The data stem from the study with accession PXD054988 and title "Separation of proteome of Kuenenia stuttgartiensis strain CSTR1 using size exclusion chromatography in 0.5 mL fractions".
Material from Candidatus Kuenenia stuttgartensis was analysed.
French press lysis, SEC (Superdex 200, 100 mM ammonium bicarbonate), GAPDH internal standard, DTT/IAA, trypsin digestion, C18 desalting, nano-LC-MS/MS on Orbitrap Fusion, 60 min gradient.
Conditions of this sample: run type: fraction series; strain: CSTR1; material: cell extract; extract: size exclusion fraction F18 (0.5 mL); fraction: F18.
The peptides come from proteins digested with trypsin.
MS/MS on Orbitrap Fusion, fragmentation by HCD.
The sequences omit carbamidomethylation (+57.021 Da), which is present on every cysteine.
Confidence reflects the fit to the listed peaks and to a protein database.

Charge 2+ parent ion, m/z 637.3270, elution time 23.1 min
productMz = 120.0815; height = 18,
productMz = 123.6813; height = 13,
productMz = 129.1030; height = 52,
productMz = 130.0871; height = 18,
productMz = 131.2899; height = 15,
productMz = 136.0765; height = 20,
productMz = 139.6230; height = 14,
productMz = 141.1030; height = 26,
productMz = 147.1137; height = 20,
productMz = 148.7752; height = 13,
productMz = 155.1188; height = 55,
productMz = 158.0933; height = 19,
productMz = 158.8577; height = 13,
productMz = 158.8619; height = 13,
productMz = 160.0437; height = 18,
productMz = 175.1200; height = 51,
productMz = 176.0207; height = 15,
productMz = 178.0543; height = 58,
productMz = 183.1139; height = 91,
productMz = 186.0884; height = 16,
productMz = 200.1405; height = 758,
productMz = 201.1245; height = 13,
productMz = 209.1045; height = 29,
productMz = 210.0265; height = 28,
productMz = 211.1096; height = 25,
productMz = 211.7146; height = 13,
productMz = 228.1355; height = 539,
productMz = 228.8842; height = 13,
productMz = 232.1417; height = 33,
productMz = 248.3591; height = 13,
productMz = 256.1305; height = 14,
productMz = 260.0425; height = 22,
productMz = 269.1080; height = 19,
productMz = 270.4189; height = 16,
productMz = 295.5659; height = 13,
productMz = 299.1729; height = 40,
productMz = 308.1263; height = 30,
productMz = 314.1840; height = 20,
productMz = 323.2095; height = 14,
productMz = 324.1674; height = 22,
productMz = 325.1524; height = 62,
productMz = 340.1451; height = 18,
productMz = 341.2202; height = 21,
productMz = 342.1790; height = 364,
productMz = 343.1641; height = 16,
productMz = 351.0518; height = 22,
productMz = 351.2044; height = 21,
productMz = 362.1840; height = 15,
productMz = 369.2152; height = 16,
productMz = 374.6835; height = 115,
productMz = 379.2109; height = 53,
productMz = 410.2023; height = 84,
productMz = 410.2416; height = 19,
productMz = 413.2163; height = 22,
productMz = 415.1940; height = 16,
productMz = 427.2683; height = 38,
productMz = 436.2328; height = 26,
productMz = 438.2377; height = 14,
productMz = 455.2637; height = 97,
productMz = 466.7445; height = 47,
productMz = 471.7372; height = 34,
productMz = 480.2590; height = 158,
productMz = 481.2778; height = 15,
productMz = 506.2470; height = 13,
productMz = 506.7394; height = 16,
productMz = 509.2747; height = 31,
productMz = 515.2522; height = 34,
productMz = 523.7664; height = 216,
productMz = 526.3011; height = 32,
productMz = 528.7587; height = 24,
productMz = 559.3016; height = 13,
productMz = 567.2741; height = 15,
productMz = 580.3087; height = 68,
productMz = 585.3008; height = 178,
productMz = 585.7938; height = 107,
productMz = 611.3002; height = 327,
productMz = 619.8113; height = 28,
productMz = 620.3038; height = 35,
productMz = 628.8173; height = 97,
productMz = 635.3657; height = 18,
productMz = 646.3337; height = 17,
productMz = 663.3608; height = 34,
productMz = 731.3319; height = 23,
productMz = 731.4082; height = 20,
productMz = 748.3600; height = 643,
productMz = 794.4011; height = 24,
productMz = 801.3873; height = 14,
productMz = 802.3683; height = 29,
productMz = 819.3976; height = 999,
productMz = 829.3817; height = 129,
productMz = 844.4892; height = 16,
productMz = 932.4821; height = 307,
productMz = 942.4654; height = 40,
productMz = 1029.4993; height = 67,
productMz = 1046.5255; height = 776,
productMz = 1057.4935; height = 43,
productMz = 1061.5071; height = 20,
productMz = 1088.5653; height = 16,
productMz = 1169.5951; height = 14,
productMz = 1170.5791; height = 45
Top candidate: NINIAHMTFGR
Est. probability: 99%
Explained intensity: 80%
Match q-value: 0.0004
From protein: D-3-phosphoglycerate dehydrogenase (serA, Q1PZY1)
Protein's organism: Kuenenia stuttgartiensis
Neutral mass: 1272.639 Da
Order not fixed by the main ion series: none
Interpreted peaks:
819.3976 → y7
1046.5255 → y9
200.1405 → a2
748.3600 → y6
228.1355 → b2
342.1790 → b3
611.3002 → y5
932.4821 → y8
523.7664 → y9++
480.2590 → y4
374.6835 → y6++
628.8173 → precursor-NH3++
455.2637 → b4
410.2023 → y7++
580.3087 → y10++
1029.4993 → y9-NH3
325.1524 → b3-NH3
379.2109 → y3
175.1200 → y1
466.7445 → y8++
299.1729 → internal-NIA
427.2683 → a4
663.3608 → b6
515.2522 → y9-NH3++
232.1417 → y2
526.3011 → b5
509.2747 → b5-NH3
209.1045 → internal-AH
802.3683 → y7-NH3
436.2328 → internal-NIAH
211.1096 → b2-NH3
794.4011 → b7
731.3319 → y6-NH3
324.1674 → b3-H2O
341.2202 → internal-INI
314.1840 → a3
158.0933 → y1-NH3
269.1080 → internal-HM
120.0815 → imm(F)
635.3657 → a6
340.1451 → internal-AHM
646.3337 → b6-NH3
362.1840 → y3-NH3
438.2377 → b4-NH3
801.3873 → y7-H2O